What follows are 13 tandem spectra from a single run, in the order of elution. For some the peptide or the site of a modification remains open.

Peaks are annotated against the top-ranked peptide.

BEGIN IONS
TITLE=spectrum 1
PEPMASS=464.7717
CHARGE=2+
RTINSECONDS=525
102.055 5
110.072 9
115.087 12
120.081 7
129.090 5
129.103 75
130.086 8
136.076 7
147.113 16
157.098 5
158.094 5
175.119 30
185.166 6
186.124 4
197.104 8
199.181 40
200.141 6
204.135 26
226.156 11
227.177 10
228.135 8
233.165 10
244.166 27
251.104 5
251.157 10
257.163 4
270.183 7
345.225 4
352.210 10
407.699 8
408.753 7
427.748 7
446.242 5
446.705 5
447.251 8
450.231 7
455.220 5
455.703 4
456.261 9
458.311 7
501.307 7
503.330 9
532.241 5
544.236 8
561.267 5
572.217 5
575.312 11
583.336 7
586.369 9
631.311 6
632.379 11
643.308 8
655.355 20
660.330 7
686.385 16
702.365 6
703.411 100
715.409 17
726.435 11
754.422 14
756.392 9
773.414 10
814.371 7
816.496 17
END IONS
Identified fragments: none
Ranked matches: none found

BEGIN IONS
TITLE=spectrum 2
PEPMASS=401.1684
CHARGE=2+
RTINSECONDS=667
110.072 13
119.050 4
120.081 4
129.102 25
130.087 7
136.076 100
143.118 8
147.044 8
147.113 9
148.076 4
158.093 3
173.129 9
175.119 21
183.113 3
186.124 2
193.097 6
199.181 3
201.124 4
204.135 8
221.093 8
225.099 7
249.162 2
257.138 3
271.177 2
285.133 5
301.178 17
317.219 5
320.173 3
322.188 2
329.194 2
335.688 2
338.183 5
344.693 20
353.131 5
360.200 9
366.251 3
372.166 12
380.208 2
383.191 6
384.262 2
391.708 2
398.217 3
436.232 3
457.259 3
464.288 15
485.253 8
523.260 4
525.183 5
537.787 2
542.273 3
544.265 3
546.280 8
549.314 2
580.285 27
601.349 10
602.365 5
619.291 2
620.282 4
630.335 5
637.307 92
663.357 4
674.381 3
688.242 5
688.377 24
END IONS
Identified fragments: none
Ranked matches: unassigned
A peptide near this m/z would explain some peaks: ISHFIGK (2+, m/z 401.24): y1+ 147.113, b2+ 201.124, y2+ 204.135, y3+ 317.219, b3+ 338.183, y4+ 464.288, b4+ 485.253, y5+ 601.349, y6+ 688.377

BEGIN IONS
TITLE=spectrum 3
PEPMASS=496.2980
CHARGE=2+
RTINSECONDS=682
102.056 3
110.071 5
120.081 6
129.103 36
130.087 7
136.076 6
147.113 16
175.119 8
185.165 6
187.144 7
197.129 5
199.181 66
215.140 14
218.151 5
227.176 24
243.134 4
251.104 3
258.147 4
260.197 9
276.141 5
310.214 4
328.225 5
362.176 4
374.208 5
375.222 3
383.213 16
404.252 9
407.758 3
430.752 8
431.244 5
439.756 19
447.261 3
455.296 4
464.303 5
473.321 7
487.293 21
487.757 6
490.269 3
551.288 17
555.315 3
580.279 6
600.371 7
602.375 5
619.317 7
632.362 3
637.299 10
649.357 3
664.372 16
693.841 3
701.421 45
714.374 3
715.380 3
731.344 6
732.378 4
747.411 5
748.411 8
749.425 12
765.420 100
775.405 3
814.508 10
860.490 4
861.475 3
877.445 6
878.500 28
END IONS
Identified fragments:
* 102.056 = imm(E)
* 129.103 = y1-H2O+
* 130.087 = y1-NH3+
* 147.113 = y1+
* 187.144 = internal LT-CO
* 197.129 = internal LT-H2O
* 199.181 = a2+
* 215.140 = internal LT
* 227.176 = b2+
* 258.147 = y2-H2O+
* 276.141 = internal M(+15.99)K
* 310.214 = b3-H2O+
* 328.225 = b3+
* 362.176 = internal TIM(+15.99)
* 374.208 = y6-H2O++
* 383.213 = y6++
* 404.252 = y3+
* 407.758 = y7-CH4SO++
* 430.752 = y7-H2O++
* 431.244 = y7-NH3++
* 439.756 = y7++
* 487.293 = precursor-H2O++
* 490.269 = internal TIM(+15.99)K
* 551.288 = y4+
* 600.371 = y5-CH4SO+
* 664.372 = y5+
* 701.421 = y6-CH4SO+
* 747.411 = y6-H2O+
* 765.420 = y6+
* 814.508 = y7-CH4SO+
* 860.490 = y7-H2O+
* 861.475 = y7-NH3+
* 878.500 = y7+
Ranked matches:
- ILTIM(+15.99)KEK 95%
PTMs: oxidation on M5; Molecular formula: C44H82N10O13S

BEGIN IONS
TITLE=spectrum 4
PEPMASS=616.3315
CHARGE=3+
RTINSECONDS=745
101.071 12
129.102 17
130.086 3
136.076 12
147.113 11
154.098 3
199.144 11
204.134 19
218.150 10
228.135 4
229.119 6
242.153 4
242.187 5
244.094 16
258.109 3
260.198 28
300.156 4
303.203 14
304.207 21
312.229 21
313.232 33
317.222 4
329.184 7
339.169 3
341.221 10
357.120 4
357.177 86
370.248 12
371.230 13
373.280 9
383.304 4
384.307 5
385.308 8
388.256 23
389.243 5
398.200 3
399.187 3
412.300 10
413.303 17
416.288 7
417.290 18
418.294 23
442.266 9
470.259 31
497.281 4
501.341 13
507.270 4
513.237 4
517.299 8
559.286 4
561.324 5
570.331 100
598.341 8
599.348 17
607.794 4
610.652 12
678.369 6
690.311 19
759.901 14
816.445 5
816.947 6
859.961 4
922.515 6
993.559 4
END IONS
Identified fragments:
* 101.071 = a1+
* 129.102 = y1-H2O+
* 130.086 = y1-NH3+
* 136.076 = imm(Y)
* 147.113 = y1+
* 218.150 = y2+
* 300.156 = internal VEA
* 329.184 = b3+
* 497.281 = internal DPRK
* 561.324 = y10-H2O++
* 570.331 = y10++
* 610.652 = precursor-NH3+++
* 678.369 = y12++
* 690.311 = b6-H2O+
* 759.901 = y13++
* 816.445 = y14++
* 816.947 = y14++ isotope
* 859.961 = y15++
Ranked matches:
- QSLYTDPRKPQSVEAK 90%
PTMs: none; Molecular formula: C80H131N23O27

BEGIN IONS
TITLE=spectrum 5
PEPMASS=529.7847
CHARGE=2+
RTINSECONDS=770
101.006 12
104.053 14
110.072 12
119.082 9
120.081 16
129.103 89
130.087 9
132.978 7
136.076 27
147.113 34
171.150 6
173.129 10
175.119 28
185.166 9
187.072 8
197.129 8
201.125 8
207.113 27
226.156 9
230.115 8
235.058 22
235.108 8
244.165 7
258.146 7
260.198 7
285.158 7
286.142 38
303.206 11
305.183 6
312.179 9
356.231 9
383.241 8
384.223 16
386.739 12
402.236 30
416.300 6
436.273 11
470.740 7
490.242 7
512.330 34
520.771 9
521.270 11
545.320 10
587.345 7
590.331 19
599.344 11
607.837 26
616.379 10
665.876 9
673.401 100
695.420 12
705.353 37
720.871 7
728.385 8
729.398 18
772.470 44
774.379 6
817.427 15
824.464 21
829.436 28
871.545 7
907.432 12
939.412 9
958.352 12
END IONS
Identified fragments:
* 110.072 = imm(H)
* 129.103 = y1-H2O+
* 130.087 = y1-NH3+
* 136.076 = imm(Y)
* 147.113 = y1+
* 207.113 = a2+
* 235.108 = b2+
* 383.241 = y3+
* 521.270 = precursor-NH3++
* 695.420 = y6+
* 824.464 = y7+
Ranked matches:
- AYENVVHVK 60%

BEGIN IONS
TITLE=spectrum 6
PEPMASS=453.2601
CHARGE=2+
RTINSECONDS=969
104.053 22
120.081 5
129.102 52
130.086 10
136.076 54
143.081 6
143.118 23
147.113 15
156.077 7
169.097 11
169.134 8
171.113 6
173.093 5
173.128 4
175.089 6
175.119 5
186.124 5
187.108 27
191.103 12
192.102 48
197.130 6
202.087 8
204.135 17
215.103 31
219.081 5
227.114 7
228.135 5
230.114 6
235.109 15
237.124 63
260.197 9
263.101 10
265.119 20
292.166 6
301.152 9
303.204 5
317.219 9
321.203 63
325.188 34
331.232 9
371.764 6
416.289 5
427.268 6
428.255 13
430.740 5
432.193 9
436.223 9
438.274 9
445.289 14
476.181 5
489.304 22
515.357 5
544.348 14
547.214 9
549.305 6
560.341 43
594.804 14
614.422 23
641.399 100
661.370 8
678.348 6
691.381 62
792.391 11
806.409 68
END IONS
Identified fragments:
* 129.102 = y1-H2O+
* 130.086 = y1-NH3+
* 136.076 = imm(Y)
* 147.113 = y1+
* 186.124 = y2-H2O+
* 187.108 = y2-NH3+
* 204.135 = y2+
* 237.124 = a2+
* 265.119 = b2+
* 317.219 = y3+
* 321.203 = y6++
* 325.188 = internal PVQ
* 427.268 = y4-H2O+
* 428.255 = y4-NH3+
* 438.274 = internal PVQI
* 544.348 = y5+
* 641.399 = y6+
Ranked matches:
- YTPVQIGK 85%
PTMs: none; Molecular formula: C42H68N10O12
Likely also present: VDMASAAIK (2+, m/z 453.24): b2+ 215.103, y2+ 260.197, y3+ 331.232, y5+ 489.304, y6+ 560.341, y7+ 691.381, y8+ 806.409

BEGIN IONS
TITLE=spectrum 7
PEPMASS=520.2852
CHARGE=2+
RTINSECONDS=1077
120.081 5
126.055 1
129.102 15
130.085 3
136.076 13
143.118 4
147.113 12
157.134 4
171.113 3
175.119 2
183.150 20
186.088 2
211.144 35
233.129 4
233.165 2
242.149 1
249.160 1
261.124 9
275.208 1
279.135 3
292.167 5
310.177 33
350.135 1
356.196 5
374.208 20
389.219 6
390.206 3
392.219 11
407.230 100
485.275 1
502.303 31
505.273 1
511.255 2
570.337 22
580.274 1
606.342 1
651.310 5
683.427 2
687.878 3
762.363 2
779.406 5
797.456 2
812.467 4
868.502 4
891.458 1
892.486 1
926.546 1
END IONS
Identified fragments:
* 120.081 = imm(F)
* 175.119 = y1+
* 233.165 = a2+
* 390.206 = y6++
* 580.274 = y4+
* 651.310 = y5+
* 779.406 = y6+
* 892.486 = y7+
Ranked matches:
- FLKAEFER 90%
PTMs: none; Molecular formula: C49H74N12O13

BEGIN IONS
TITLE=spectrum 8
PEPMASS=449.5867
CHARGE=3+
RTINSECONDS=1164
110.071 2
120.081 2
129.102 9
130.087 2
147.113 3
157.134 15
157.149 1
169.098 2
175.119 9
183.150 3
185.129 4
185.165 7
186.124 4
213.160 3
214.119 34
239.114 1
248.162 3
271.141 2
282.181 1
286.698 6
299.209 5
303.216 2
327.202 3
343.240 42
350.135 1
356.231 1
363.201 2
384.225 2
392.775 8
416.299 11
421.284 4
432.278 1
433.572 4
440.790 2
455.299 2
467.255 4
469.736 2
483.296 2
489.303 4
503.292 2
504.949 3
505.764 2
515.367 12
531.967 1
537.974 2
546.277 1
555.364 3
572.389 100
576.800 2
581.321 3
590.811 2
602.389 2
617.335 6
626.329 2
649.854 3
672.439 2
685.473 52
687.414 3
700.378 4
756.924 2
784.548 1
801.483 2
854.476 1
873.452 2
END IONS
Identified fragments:
* 120.081 = imm(F)
* 129.102 = y1-H2O+
* 130.087 = y1-NH3+
* 147.113 = y1+
* 503.292 = y9++
* 546.277 = b6+
* 617.335 = y12++
* 672.439 = y6+
* 801.483 = y7+
Ranked matches:
- IGGNGFEVIKNAK 75%
Likely also present: GGVLGVLKR (2+, m/z 449.80): y1+ 175.119, b3+ 214.119, y2+ 303.216, b4+ 327.202, b5+ 384.225, y3+ 416.299, b6+ 483.296, y4+ 515.367, y5+ 572.389, y6+ 685.473

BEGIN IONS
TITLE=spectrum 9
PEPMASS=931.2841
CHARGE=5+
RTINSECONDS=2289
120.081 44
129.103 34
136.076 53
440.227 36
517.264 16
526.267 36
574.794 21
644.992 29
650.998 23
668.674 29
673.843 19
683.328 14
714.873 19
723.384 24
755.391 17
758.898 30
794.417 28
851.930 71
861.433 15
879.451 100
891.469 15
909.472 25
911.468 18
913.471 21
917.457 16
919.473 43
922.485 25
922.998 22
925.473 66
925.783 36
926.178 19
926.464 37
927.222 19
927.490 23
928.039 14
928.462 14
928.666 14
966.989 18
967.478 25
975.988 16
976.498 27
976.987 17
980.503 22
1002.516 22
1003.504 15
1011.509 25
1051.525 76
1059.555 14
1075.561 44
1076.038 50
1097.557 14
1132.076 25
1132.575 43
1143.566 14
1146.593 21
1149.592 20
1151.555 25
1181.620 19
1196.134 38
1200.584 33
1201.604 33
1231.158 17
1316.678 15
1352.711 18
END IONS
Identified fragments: none
Ranked matches: no confident match

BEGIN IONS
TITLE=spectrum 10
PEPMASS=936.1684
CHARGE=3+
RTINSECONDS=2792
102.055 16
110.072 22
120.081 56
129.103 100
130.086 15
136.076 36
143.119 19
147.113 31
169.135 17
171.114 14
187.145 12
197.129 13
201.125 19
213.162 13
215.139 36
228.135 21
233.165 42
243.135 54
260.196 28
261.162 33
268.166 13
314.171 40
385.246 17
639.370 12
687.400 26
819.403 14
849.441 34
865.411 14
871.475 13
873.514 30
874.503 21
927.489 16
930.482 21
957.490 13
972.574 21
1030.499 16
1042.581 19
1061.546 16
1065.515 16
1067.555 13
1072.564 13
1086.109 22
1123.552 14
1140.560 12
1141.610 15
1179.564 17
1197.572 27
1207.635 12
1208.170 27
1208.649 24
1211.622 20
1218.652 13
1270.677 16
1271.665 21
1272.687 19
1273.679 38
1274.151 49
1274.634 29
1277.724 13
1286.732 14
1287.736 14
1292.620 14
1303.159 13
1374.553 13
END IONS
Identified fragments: none
Ranked matches: not identified

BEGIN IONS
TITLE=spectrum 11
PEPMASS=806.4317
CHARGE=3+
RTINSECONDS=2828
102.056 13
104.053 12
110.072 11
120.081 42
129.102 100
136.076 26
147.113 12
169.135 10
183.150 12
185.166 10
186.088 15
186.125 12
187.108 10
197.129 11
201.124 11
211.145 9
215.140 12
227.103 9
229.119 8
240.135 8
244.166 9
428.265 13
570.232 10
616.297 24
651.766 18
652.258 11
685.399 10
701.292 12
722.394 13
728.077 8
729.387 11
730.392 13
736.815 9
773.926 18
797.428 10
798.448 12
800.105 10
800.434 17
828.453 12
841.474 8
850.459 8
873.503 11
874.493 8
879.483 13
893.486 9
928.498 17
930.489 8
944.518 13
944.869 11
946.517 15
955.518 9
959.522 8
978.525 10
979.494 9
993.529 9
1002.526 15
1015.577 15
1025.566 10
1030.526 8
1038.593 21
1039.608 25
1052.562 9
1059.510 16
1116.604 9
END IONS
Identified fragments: none
Ranked matches: no reliable match

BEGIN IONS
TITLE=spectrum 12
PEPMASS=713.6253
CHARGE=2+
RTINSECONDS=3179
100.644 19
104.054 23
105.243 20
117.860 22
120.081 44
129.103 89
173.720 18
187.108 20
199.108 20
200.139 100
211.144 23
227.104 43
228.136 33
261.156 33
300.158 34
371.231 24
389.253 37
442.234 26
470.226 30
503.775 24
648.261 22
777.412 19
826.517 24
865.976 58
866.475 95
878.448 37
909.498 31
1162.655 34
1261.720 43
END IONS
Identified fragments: none
Ranked matches: none found

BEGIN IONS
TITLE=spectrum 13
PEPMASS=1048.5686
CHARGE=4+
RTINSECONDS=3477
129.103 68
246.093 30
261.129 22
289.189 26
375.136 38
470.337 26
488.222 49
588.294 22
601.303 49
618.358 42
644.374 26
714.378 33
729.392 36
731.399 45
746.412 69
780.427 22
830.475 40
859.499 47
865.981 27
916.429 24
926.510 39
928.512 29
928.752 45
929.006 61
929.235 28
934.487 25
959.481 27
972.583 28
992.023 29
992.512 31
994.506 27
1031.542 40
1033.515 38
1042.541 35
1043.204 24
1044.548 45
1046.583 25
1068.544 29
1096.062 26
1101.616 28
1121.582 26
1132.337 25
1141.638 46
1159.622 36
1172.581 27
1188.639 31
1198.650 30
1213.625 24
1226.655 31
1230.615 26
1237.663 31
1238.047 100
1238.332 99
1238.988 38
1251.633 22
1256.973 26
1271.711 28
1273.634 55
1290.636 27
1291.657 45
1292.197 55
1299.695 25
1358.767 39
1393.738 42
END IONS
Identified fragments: none
Ranked matches: unknown

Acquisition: Organisms in this study: Nitratidesulfovibrio vulgaris str. Hildenborough and Methanococcus maripaludis S2. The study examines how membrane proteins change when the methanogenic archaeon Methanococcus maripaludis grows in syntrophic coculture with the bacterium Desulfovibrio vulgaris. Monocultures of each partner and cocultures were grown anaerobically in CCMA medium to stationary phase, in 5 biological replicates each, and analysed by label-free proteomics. Digestion of the proteins employed trypsin. The spectra come from Orbitrap Exploris 480, and fragmentation was by HCD.